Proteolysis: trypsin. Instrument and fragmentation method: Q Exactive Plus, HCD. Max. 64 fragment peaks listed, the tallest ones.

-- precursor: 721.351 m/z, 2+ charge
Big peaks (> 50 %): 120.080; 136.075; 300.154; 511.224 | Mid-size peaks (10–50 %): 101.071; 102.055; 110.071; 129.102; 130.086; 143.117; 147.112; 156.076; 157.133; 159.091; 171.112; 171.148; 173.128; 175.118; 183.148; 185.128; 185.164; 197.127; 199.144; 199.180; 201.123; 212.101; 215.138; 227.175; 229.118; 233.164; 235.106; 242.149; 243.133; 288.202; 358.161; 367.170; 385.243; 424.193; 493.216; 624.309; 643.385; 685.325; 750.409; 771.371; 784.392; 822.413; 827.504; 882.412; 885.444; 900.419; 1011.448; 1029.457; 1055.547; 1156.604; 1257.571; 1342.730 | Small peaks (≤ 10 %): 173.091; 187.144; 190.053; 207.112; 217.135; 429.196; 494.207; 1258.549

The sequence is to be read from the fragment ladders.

Precursor (2+) at m/z 721.351: neutral mass 1440.687 Da.

Reading from the C-terminal end, the y series starts at water plus a proton (19.018):
y1 156.076: +137.058 = H
y3 367.170: +211.094 = a mass that would fit N + P
y4 424.193: +57.023 = G
y5 511.224: +87.031 = S
y6 624.309: +113.085 = L/I
y7 771.371: +147.062 = F
y8 900.419: +129.048 = E
y9 1029.457: +129.038 = E
y11 1257.571: +228.114 = a mass that would fit D + L/I, or E + V
End of the y ladder to MH+: 184.12 = a mass that would fit A + L/I

b series (read from the N-terminus; start 1.007, a proton):
b2 185.128: +184.121 = a mass that would fit A + L/I
b3 300.154: +115.026 = D

b 300.154 plus y 1029.457 differs from the neutral mass plus two protons by 113.09 = L/I

From these steps alone: <gap 184.121>DLEEFLSG<gap 211.094>H. L is written for L/I.

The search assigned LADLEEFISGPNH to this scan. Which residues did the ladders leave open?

184.121: LA, 184.121 by calculation
211.094: PN, 211.096 by calculation
Peptide mass: 1440.689 Da (calculated).

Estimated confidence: 99%
Labelled peaks: 156.076 (y1), 367.170 (y3), 424.193 (y4), 511.224 (y5), 624.309 (y6), 771.371 (y7), 900.419 (y8), 1029.457 (y9), 1257.571 (y11), 185.128 (b2), 300.154 (b3), 493.216 (y5-H2O), 882.412 (y8-H2O), 1011.448 (y9-H2O), 157.133 (a2), 173.128 (int. IS-CO), 201.123 (int. IS), 212.101 (int. PN), 215.138 (int. LE-CO), 229.118 (int. DL), 243.133 (int. LE), 358.161 (int. DLE), 429.196 (int. ADLE), 102.055 (imm. E), 110.071 (imm. H), 120.080 (imm. F)